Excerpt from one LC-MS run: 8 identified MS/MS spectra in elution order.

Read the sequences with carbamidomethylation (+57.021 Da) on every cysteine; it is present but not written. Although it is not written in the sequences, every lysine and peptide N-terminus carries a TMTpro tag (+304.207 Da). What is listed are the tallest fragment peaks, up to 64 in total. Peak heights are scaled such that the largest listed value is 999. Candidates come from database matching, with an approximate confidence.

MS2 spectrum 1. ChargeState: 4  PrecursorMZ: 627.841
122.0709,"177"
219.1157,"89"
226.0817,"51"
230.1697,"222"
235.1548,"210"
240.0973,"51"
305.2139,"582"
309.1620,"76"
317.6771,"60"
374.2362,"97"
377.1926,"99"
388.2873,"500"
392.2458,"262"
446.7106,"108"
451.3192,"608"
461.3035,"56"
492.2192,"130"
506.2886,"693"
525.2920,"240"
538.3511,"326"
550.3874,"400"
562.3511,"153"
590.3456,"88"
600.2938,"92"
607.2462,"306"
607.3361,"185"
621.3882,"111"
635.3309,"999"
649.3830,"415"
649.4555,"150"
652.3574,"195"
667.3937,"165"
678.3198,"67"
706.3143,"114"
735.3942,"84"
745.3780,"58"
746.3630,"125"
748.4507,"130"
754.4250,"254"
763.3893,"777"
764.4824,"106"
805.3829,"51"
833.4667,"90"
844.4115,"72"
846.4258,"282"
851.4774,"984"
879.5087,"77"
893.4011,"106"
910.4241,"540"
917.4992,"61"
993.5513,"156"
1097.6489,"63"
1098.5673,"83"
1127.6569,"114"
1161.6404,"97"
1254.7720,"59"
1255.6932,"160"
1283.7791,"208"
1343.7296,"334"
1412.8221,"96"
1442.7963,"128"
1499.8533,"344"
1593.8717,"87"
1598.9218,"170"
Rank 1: SNEQM[+15.9949]VSEKPSESK - 99%
Modified residues: oxidation on M5 | Bonds covered: 13 of 13 | Species: Mus musculus | Measured neutral mass: 2507.335 Da
Peak labels:
305.2139	tag ion
392.2458	b1
451.3192	y1
506.2886	b2
538.3511	y2
562.3511	internal EK
607.3361	a3
635.3309	b3
649.3830	y3-H2O
667.3937	y3
735.3942	a4
745.3780	b4-H2O
746.3630	b4-NH3
748.4507	internal VSEK
754.4250	y4
763.3893	b4
833.4667	y5-H2O
846.4258	b5-CH4SO
851.4774	y5
893.4011	b5-NH3
910.4241	b5
1283.7791	y6
1412.8221	y7
1499.8533	y8
1593.8717	b9-CH4SO
1598.9218	y9

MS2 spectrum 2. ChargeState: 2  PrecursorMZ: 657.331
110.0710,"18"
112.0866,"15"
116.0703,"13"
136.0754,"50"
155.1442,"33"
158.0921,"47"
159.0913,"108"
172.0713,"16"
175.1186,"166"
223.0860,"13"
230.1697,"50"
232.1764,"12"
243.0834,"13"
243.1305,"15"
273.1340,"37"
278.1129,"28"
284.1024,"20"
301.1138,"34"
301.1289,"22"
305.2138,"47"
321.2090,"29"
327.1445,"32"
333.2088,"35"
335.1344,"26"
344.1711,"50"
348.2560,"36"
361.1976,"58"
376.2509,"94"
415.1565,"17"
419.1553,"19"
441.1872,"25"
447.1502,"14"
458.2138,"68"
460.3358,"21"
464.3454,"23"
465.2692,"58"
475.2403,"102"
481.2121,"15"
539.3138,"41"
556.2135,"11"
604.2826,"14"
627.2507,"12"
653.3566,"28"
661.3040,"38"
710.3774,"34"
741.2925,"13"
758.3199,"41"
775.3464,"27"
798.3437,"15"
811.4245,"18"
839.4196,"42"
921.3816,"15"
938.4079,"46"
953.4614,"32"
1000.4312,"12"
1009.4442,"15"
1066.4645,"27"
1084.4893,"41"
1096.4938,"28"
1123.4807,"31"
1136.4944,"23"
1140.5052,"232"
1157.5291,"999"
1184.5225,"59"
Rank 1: AYNGENWR - 99%
Modified residues: only the fixed ones | Bonds covered: 7 of 7 | Species: Mus musculus | Measured neutral mass: 1312.647 Da
Peak labels:
112.0866	imm R-NH3
136.0754	imm Y
158.0921	y1-NH3
159.0913	imm W
175.1186	y1
301.1138	internal NGE
305.2138	tag ion
335.1344	internal YNG
344.1711	y2-NH3
348.2560	a1
361.1976	y2
376.2509	b1
415.1565	internal NGEN
458.2138	y3-NH3
475.2403	y3
539.3138	b2
604.2826	y4
653.3566	b3
661.3040	y5
710.3774	b4
758.3199	y6-NH3
775.3464	y6
811.4245	a5
839.4196	b5
921.3816	y7-NH3
938.4079	y7
953.4614	b6

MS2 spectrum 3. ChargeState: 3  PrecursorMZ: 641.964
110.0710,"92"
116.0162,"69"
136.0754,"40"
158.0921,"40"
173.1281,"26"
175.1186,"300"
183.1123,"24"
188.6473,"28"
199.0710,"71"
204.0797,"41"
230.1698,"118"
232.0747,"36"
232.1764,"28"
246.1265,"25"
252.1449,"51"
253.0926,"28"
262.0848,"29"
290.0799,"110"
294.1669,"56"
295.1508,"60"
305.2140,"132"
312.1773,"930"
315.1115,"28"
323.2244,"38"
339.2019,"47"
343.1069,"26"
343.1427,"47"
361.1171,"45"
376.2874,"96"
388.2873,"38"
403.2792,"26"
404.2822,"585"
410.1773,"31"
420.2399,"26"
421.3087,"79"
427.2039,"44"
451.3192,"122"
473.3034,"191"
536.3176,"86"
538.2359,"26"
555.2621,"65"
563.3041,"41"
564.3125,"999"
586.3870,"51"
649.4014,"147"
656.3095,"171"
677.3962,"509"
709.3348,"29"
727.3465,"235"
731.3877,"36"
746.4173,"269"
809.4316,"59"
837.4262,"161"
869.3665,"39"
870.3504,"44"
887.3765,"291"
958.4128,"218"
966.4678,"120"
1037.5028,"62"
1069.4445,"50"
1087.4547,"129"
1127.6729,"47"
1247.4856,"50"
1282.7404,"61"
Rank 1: VCLCEACATQDHR - 99%
Modified residues: only the fixed ones | Bonds covered: 12 of 12 | Species: Mus musculus | Measured neutral mass: 1922.870 Da
Peak labels:
110.0710	imm H
158.0921	y1-NH3
175.1186	y1
204.0797	internal AC-CO
232.0747	internal AC
253.0926	internal DH
262.0848	internal CE-CO
290.0799	internal CE
294.1669	y2-H2O
295.1508	y2-NH3
305.2140	tag ion
312.1773	y2
343.1069	internal CEA-H2O
361.1171	internal CEA
376.2874	a1
404.2822	b1
410.1773	y3-NH3
427.2039	y3
536.3176	a2
538.2359	y4-NH3
555.2621	y4
564.3125	b2
649.4014	a3
656.3095	y5
677.3962	b3
709.3348	y6-H2O
727.3465	y6
809.4316	a4
837.4262	b4
869.3665	y7-H2O
870.3504	y7-NH3
887.3765	y7
958.4128	y8
966.4678	b5
1037.5028	b6
1069.4445	y9-H2O
1087.4547	y9
1247.4856	y10

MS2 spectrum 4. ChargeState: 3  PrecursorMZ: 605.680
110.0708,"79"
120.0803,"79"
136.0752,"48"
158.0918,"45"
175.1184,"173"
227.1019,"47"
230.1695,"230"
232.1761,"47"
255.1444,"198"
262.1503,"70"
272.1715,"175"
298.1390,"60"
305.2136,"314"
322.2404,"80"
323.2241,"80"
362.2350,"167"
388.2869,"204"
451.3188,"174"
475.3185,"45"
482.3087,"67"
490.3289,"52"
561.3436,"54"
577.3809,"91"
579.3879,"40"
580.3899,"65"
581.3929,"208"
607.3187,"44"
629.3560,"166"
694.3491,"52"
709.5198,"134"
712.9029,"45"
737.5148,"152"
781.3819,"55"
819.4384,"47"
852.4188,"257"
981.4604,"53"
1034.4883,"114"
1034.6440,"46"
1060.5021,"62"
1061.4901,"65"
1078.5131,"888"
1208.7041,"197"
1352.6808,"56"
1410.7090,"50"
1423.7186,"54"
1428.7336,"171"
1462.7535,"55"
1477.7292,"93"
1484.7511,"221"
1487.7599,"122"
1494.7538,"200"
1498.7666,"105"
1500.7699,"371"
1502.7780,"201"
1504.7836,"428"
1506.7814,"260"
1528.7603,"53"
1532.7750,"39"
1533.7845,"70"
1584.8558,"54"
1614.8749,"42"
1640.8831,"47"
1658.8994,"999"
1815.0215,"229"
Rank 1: KPEASSFSTPR - 99%
Modified residues: only the fixed ones | Bonds covered: 8 of 10 | Species: Mus musculus | Measured neutral mass: 1814.018 Da
Peak labels:
120.0803	imm F
158.0918	y1-NH3
175.1184	y1
255.1444	y2-NH3
272.1715	y2
298.1390	internal PEA
305.2136	tag ion
482.3087	b3^2
561.3436	b5^2
607.3187	y5
694.3491	y6
709.5198	a1
712.9029	b8-H2O^2
737.5148	b1
781.3819	y7
852.4188	y8
981.4604	y9
1034.6440	b4
1060.5021	y10-H2O
1061.4901	y10-NH3
1078.5131	y10
1208.7041	b6
1815.0215	p

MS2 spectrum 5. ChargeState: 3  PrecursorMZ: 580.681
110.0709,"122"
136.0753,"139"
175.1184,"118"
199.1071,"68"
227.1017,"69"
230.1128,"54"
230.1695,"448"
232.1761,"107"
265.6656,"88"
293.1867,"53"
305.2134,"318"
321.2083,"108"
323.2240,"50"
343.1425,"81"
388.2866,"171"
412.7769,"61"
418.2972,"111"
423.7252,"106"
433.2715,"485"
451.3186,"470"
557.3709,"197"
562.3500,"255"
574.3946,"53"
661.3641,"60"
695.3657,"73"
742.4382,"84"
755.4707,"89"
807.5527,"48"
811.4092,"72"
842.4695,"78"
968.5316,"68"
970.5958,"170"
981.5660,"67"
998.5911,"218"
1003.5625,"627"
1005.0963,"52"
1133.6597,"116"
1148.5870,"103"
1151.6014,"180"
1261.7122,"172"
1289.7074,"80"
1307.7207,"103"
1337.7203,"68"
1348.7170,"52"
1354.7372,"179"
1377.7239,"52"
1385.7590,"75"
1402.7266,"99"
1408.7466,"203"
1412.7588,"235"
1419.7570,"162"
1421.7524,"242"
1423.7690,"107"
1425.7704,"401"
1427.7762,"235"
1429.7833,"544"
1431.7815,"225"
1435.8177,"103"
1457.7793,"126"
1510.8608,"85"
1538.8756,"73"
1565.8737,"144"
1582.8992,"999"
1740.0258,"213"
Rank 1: IRPTPEYQK - 99%
Modified residues: only the fixed ones | Bonds covered: 5 of 8 | Species: Mus musculus | Measured neutral mass: 1739.021 Da
Peak labels:
136.0753	imm Y
305.2134	tag ion
418.2972	b1
451.3186	y1
557.3709	b2-NH3
562.3500	y2-NH3
574.3946	b2
742.4382	y3
755.4707	b4-NH3
968.5316	y5
970.5958	a6
981.5660	b6-NH3
998.5911	b6
1261.7122	a8
1289.7074	b8
1740.0258	p

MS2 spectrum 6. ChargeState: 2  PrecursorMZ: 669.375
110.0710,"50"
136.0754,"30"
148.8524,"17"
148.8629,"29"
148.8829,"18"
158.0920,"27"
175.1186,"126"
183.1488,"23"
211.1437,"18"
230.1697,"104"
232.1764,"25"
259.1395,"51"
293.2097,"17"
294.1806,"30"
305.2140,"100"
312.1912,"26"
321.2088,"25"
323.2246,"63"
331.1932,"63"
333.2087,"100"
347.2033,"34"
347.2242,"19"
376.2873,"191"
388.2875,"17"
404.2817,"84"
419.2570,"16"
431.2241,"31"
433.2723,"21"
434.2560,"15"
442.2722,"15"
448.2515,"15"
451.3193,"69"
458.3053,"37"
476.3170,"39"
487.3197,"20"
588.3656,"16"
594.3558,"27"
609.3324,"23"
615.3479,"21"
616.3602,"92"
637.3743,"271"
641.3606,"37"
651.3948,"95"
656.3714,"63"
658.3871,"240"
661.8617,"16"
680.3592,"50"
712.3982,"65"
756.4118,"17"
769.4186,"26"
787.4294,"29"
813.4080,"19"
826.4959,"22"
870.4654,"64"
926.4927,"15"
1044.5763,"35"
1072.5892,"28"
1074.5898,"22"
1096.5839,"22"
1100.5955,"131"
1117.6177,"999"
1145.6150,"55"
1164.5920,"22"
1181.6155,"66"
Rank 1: VM[+15.9949]EPLTATR - 99%
Modified residues: oxidation on M2 | Bonds covered: 6 of 8 | Species: Mus musculus | Measured neutral mass: 1336.735 Da
Peak labels:
158.0920	y1-NH3
175.1186	y1
259.1395	y2-NH3
294.1806	internal PLT-H2O
305.2140	tag ion
312.1912	internal PLT
347.2033	y3
376.2873	a1
404.2817	b1
431.2241	y4-NH3
448.2515	y4
487.3197	b2-CH4SO
616.3602	b3-CH4SO
637.3743	p-CH4SO^2
641.3606	y6-NH3
658.3871	y6
680.3592	b3
769.4186	y7-H2O
787.4294	y7
826.4959	b5-CH4SO
870.4654	y8-CH4SO
1044.5763	b7-H2O
1145.6150	b8-H2O

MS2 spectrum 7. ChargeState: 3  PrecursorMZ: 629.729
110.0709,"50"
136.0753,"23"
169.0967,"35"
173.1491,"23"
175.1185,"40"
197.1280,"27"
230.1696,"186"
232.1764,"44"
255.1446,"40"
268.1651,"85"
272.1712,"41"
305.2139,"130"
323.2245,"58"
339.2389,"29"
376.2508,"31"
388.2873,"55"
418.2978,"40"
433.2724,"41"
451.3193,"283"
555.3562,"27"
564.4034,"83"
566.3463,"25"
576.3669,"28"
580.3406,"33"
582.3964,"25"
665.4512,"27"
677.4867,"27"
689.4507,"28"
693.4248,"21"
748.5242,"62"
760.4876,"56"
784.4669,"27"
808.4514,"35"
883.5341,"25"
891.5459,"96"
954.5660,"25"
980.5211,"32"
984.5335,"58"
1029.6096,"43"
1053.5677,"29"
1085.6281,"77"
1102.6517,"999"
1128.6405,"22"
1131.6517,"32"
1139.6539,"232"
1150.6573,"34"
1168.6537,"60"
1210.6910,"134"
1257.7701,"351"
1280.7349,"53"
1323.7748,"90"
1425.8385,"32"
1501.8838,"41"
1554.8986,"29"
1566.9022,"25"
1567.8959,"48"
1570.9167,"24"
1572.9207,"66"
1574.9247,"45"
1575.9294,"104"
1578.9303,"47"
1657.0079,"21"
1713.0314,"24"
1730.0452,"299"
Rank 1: KGTEDALLK - 99%
Modified residues: only the fixed ones | Bonds covered: 5 of 8 | Species: Mus musculus | Measured neutral mass: 1886.165 Da
Peak labels:
305.2139	tag ion
451.3193	y1
564.4034	y2
677.4867	y3
748.5242	y4
1139.6539	b5
1150.6573	y8
1210.6910	b6
1323.7748	b7

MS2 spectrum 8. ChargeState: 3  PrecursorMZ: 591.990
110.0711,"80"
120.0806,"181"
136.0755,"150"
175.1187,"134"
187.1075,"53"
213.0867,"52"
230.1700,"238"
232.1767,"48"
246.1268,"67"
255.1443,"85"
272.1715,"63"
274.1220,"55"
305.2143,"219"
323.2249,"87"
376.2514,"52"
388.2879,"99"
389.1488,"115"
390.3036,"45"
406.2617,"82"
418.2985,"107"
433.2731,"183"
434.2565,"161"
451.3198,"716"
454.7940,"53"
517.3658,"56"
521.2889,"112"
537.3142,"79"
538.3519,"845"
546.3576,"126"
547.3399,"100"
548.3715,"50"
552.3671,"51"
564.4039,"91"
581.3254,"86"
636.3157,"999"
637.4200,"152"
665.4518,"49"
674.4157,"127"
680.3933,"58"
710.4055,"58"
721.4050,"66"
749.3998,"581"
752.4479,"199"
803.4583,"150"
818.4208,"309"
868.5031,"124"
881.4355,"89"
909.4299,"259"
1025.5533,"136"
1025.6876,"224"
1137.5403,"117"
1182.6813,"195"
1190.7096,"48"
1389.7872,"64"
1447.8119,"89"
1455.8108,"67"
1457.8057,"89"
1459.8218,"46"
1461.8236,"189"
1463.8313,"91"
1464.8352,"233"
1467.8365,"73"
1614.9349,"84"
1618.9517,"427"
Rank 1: TDDLCLDVSK - 99%
Modified residues: only the fixed ones | Bonds covered: 9 of 9 | Species: Mus musculus | Measured neutral mass: 1772.948 Da
Peak labels:
187.1075	internal VS
246.1268	internal LC-CO
274.1220	internal LC
305.2143	tag ion
389.1488	internal DLC
406.2617	b1
433.2731	y5^2
451.3198	y1
521.2889	b2
538.3519	y2
636.3157	b3
637.4200	y3
721.4050	a4
749.3998	b4
752.4479	y4
881.4355	a5
909.4299	b5
1025.5533	y6
1137.5403	b7

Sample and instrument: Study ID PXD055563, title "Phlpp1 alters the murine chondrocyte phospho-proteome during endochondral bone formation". In terms of species, the sample is from Mus musculus. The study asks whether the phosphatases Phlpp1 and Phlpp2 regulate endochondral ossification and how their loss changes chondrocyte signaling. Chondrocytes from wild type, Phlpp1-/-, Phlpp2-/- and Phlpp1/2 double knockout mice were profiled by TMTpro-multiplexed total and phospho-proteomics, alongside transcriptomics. Sample details: material: chondrocytes; extract: total protein (unenriched); fraction: 10. Proteins were digested with trypsin. MS/MS acquired on Orbitrap Fusion Lumos.